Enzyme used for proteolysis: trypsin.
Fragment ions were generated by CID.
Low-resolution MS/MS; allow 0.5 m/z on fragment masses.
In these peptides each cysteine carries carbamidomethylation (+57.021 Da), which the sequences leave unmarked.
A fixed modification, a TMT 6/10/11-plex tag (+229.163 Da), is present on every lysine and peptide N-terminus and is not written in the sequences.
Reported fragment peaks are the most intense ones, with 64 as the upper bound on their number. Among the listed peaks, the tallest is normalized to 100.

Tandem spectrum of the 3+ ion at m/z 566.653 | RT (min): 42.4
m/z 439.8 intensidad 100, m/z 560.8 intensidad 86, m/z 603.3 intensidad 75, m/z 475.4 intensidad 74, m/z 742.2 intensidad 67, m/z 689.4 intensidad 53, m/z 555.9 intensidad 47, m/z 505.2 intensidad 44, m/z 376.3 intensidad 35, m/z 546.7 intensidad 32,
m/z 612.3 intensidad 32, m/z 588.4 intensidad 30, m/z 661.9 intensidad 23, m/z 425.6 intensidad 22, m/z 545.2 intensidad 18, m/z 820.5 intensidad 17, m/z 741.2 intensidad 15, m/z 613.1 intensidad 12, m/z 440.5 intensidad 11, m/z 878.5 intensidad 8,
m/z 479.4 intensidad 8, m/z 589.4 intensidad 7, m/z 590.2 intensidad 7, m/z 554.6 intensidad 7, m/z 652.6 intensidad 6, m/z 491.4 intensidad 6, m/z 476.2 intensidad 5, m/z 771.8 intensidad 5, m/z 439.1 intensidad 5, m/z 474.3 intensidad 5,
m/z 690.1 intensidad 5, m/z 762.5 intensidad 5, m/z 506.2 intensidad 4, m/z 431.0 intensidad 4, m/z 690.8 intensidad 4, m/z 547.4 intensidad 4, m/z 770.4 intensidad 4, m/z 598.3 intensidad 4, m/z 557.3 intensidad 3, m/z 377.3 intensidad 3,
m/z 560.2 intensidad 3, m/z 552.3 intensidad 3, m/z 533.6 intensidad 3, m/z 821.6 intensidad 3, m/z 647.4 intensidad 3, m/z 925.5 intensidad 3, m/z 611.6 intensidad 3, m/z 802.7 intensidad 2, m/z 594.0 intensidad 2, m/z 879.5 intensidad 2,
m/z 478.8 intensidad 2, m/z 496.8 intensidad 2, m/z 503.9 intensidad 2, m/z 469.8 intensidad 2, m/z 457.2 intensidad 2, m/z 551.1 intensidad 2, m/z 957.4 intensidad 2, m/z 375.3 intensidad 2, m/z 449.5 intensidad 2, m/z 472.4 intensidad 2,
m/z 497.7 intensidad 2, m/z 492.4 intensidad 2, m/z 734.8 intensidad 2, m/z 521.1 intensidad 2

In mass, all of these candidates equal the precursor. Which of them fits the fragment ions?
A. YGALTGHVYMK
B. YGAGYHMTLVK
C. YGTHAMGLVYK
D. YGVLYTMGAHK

B = YGAGYHMTLVK. Matches (b and y ions) = 4 for A, 16 for B, 6 for C and 2 for D.

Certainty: 99%
Peak assignments: 376.3 -> y1 | 475.4 -> y2 | 588.4 -> y3 | 689.4 -> y4 | 820.5 -> y5 | 479.4 -> y6^2+ | 878.5 -> b6 | 439.8 -> b6^2+ | 505.2 -> b7^2+ | 555.9 -> b8^2+ | 612.3 -> b9^2+ | 661.9 -> b10^2+ | 546.7 -> b8-H2O^2+ | 603.3 -> b9-H2O^2+ | 377.3 -> y1 isotope | 476.2 -> y2 isotope | 821.6 -> y5 isotope | 879.5 -> b6 isotope